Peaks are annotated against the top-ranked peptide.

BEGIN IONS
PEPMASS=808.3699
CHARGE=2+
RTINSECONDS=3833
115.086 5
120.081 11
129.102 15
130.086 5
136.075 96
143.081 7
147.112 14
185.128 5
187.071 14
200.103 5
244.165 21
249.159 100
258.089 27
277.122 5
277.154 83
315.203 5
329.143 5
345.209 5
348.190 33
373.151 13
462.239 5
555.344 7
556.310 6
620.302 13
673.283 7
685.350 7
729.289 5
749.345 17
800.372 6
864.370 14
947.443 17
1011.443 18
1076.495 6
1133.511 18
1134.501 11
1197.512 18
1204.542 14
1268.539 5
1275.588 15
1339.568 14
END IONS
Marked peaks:
y1 147.112
y2 244.165
y3 315.203
y4 462.239
y6 620.302
y7 749.345
y8 864.370
y9 1011.443
y11 1197.512
y12 1268.539
y13 1339.568
b2 277.154
b3 348.190
y1-H2O 129.102
y1-NH3 130.086
y6-CH4SO 556.310
y7-CH4SO 685.350
y8-CH4SO 800.372
y9-CH4SO 947.443
y10-CH4SO 1076.495
y11-CH4SO 1133.511
y12-CH4SO 1204.542
y13-CH4SO 1275.588
a2 249.159
internal-AA-CO 115.086
internal-AA 143.081
internal-LA 185.128
internal-GE 187.071
internal-AAG 200.103
internal-EF 277.122
internal-AAGE 329.143
immonium F 120.081
immonium Y 136.075
y11-CH4SO 13C 1134.501
Possible identities:
#1 YLAAGEFDEGTM(ox)APK (confidence 0.99)
Theoretical neutral mass: 1614.7236 Da
Matched intensity: 91%
Bonds covered: 11 of 14
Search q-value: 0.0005
Observed mass: 1614.725 Da
Residues whose order the peaks leave open: Y1-L2, G5-E6, G10-T11

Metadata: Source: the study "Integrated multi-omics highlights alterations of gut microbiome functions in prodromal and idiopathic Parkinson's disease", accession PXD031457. Sample details: organism: human gut metagenome; material: feces. The enzyme used for digestion was trypsin. Mass spectrometer used: Q Exactive HF.